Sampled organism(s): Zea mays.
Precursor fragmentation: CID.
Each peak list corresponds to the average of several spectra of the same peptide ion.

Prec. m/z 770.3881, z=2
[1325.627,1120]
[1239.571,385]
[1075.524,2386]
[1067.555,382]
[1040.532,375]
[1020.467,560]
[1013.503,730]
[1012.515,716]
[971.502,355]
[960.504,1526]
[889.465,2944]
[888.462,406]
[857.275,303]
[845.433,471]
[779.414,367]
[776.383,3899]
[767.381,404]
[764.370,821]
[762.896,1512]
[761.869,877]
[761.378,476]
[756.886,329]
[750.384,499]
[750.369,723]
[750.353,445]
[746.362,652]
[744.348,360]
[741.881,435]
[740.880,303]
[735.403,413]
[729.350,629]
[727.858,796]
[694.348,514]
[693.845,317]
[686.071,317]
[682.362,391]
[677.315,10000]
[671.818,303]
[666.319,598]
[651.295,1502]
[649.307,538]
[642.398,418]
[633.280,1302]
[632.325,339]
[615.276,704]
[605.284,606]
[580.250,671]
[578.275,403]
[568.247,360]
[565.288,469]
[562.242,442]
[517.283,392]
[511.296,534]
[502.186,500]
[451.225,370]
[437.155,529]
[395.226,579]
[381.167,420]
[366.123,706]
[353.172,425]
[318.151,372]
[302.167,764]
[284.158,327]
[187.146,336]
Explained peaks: y3 +FER 451.225; y5 +PE 677.315; y6 +V 776.383; y7 +L 889.465; y9 +DA 1075.524; y11 +SY 1325.627; b3 +TLS 302.167; b5 +YD 580.250; b6 +A 651.295; b7 +L 764.370; b3-H2O 284.158; b5-H2O 562.242; b6-H2O 633.280; b7-H2O 746.362; b8-H2O 845.433; p-H2O²⁺ 761.378; p-NH3²⁺ 761.869; internal-SYD 366.123; internal-SYDA 437.155
Best match: TLSYDALVPEFER, confident
Modified residues: none
Elemental formula: C70H106N16O23
Order taken from the database: T1-L2, P9-E10, F11-R13